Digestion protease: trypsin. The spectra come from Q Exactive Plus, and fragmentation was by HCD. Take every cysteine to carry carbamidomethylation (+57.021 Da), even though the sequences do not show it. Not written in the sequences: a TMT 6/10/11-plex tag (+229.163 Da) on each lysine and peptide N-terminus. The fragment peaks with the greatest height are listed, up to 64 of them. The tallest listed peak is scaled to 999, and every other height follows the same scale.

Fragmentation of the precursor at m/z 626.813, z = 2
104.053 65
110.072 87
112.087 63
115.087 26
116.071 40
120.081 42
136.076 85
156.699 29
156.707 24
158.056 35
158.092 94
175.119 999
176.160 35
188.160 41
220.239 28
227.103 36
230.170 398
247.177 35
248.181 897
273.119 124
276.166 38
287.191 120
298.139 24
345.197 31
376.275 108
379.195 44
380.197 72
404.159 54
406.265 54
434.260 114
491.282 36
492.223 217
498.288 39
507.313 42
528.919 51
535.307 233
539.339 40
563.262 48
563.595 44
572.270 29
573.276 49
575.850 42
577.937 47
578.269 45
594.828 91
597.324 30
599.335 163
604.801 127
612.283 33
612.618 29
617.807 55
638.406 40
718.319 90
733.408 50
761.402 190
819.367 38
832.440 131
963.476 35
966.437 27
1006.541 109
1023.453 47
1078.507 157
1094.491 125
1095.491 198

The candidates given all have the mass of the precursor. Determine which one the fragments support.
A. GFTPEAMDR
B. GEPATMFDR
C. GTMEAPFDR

A
Matched b and y ion counts: 12 for A, 5 for B and 5 for C.

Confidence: secure
Identified fragments: 175.12 -> y1, 230.17 -> cleaved tag, 535.31 -> b3, 492.22 -> y4, 761.40 -> b5, 1078.51 -> b8, 832.44 -> b6, 273.12 -> y2-NH3, 287.19 -> b1, 434.26 -> b2, 158.09 -> y1-NH3, 718.32 -> y6, 104.05 -> imm M, 112.09 -> imm R-NH3, 617.81 -> p-H2O^2, 404.16 -> y3-NH3, 406.27 -> a2, 733.41 -> a5, 120.08 -> imm F, 507.31 -> a3, 819.37 -> y7, 227.10 -> int(PE), 963.48 -> b7, 966.44 -> y8, 298.14 -> int(PEA)